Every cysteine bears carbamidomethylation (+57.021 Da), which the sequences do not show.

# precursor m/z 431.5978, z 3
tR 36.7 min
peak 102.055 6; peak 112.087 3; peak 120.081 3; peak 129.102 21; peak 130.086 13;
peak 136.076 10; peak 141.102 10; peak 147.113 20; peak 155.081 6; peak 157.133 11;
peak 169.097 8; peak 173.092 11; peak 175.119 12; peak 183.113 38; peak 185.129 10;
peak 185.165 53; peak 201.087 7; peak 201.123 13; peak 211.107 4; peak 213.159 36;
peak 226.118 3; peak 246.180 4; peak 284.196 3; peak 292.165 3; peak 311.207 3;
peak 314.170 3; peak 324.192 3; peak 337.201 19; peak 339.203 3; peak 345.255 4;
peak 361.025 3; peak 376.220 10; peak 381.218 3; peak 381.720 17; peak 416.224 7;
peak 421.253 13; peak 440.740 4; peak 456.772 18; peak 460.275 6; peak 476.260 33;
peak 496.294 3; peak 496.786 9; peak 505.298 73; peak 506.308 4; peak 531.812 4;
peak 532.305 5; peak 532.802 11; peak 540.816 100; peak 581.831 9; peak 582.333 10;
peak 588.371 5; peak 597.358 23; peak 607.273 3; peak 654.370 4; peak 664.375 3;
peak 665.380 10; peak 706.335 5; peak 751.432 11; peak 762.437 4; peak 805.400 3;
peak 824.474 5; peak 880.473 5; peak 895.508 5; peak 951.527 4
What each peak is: {"y_1 +R": 175.119, "y_4 +PGS": 416.224, "y_8++": 421.253, "y_9++ +A": 456.772, "y_10++ +P": 505.298, "y_10+++": 337.201, "y_11++ +A": 540.816, "y_12++ +L": 597.358, "b_2 +VL": 213.159, "b_3 +A": 284.196, "y_6-NH3": 654.370, "y_8-NH3": 824.474, "y_9-NH3": 895.508, "y_10-H2O++": 496.294, "y_10-NH3++": 496.786, "y_11-H2O++": 531.812, "y_11-NH3++": 532.305, "a_2": 185.165, "AP-CO internal": 141.102, "PG internal": 155.081, "LA-CO internal": 157.133, "AP internal": 169.097, "LA internal": 185.129, "PAG internal": 226.118, "PAGL internal": 339.203, "Imm-R-NH3": 112.087}
What it could be:
#1 VLAPAGLVRPGSR	99%
Mass error: -0.7 ppm
Intensity explained: 58%
Bonds covered: 7 of 12
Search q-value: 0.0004
Order not shown by the fragments: G6-R9, P10-S12
Probable co-eluting peptide: EVIAEYKDVVK (3+), giving y_1 147.113, y_2 246.180, y_4 460.275, y_5 588.371, y_6 751.432, y_7 880.473

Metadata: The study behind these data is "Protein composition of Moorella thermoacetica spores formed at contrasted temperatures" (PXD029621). Origin (species): Moorella thermoacetica ATCC 39073. Sample conditions: strain: ATCC 39073; material: spores; treatment: sporulation at 55 °C; medium: meat liver agar; extract: total spore protein extract. The sample was digested using trypsin. The mass spectrometer used was Exactive Plus, with HCD as the fragmentation method.